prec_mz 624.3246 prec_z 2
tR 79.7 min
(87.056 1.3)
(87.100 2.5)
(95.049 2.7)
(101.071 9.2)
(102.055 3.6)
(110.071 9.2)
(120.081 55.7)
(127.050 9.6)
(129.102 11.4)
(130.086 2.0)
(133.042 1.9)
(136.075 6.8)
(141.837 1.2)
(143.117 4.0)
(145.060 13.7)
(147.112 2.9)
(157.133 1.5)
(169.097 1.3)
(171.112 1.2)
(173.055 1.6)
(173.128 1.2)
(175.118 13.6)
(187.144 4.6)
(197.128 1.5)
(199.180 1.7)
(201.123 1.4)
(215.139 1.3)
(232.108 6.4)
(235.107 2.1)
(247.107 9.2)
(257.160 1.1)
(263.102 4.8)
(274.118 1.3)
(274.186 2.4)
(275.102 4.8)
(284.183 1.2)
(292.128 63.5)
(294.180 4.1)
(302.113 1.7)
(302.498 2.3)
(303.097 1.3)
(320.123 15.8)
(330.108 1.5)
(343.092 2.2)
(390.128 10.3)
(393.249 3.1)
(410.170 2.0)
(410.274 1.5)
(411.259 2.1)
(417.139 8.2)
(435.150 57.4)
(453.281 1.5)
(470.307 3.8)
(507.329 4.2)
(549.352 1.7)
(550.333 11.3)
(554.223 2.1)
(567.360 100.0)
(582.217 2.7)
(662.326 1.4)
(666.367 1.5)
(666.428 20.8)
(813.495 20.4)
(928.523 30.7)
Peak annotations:
| m/z | ion |
|---|---|
| 175.12 | y1 +R |
| 274.19 | y2 +V |
| 470.31 | y4 +PV |
| 567.36 | y5 +P |
| 284.18 | y5++ |
| 666.43 | y6 +V |
| 813.50 | y7 +F |
| 928.52 | y8 +D |
| 173.06 | b1 +[+57.0215]-D |
| 320.12 | b2 +F |
| 435.15 | b3 +D |
| 582.22 | b4 +F |
| 257.16 | y2-NH3 |
| 453.28 | y4-NH3 |
| 550.33 | y5-NH3 |
| 302.11 | b2-H2O |
| 417.14 | b3-H2O |
| 145.06 | a1 |
| 292.13 | a2 |
| 554.22 | a4 |
| 197.13 | int(VP) |
| 235.11 | int(FD-CO) |
| 263.10 | int(FD) |
| 294.18 | int(VPP) |
| 393.25 | int(VPPV) |
| 410.17 | int(FDF) |
| 120.08 | imm. F |
Leading candidate: [+57.0215]-DFDFVPPVVR
Confidence: 80%
Competing matches: D[+57.0215]FDFVPPVVR (confidence 10%)
Source protein: Complement C3 (C3, P01024) | Protein positions: 1245-1254 | Species: Homo sapiens | Precursor neutral mass: 1246.635 Da

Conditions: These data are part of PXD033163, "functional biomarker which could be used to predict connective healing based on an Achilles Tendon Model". Sample organism: Homo sapiens. Conditions of this sample: material: Achilles tendon biopsy; clinical group: acute Achilles tendon rupture; method: C18 nanoLC, Q Exactive HF, data-dependent HCD. The proteins underwent trypsin digestion. The method of fragmentation was HCD.